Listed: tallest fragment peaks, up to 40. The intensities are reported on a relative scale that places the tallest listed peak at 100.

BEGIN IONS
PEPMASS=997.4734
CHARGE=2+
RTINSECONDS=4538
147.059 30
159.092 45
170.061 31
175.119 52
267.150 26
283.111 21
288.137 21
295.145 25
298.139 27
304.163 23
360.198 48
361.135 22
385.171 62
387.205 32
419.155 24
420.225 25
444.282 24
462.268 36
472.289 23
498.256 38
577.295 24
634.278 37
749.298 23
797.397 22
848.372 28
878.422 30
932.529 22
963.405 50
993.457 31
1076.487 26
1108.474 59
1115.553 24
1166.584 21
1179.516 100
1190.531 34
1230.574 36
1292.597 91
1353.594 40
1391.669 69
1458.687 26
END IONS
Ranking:
  DTVC[+71.0371]IVLADDSVDDSSIR	60%
Precursor neutral mass: 1992.932 Da
Marked peaks: y1 175.119, y4 462.268, y5 577.295, y8 878.422, y9 993.457, y10 1108.474, y11 1179.516, y12 1292.597, y13 1391.669, b3-H2O 298.139, internal VC[+71.0371]I 387.205

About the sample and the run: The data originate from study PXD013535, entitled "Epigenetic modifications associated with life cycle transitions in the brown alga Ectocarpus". Source organism: Ectocarpus siliculosus. Conditions of this sample: strain: Ec32; material: histones from isolated nuclei; extract: acid-extracted histones, SDS-PAGE gel band, protease digest. The digestion used trypsin. The spectra come from Q Exactive HF-X, and fragmentation was by HCD.